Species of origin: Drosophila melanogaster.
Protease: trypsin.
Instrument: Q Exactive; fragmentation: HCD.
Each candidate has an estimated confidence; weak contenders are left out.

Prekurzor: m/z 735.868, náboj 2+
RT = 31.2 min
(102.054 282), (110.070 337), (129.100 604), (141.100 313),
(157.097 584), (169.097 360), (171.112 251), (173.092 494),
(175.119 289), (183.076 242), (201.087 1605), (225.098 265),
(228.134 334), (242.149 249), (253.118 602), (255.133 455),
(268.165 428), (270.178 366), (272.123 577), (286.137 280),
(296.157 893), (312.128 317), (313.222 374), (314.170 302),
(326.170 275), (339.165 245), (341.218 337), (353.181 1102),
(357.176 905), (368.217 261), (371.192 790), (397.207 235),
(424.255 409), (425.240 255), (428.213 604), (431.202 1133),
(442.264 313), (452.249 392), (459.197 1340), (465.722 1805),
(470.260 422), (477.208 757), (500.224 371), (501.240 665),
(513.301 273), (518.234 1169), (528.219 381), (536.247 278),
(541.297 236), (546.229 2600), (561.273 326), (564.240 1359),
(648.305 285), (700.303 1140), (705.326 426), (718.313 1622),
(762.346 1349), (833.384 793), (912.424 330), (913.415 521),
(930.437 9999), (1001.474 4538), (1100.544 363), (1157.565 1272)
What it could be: {"EAIGVAPAGGSGSGGAGR": 0.99}
PTMs: none | Formula: C59H99N21O23 | Theoretical neutral mass: 1469.7223 Da | Bonds covered: 11 of 17 | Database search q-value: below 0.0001 | Order taken from the database: E1-A2, G12-G17
Identified fragments:
m/z 930.437: y12
m/z 1001.474: y13
m/z 465.722: y12 2+
m/z 201.087: b2
m/z 762.346: y10
m/z 1157.565: y15
m/z 353.181: b4-H2O
m/z 296.157: b3-H2O
m/z 833.384: y11
m/z 371.192: b4
m/z 501.240: y13 2+
m/z 129.100: internal-GV-CO
m/z 157.097: internal-GV
m/z 913.415: y12-NH3
m/z 173.092: a2
m/z 268.165: internal-VAP
m/z 705.326: y9
m/z 470.260: b5
m/z 452.249: b5-H2O
m/z 270.178: internal-IGV
m/z 1100.544: y14
m/z 169.097: internal-AP
m/z 341.218: internal-AIGV
m/z 228.134: internal-GVA
m/z 912.424: y12-H2O
m/z 561.273: y7
m/z 442.264: a5
m/z 314.170: b3
m/z 175.119: y1
m/z 648.305: y8
m/z 102.054: a1
m/z 513.301: a6
m/z 171.112: internal-IG
m/z 242.149: internal-AIG
m/z 183.076: b2-H2O
m/z 541.297: b6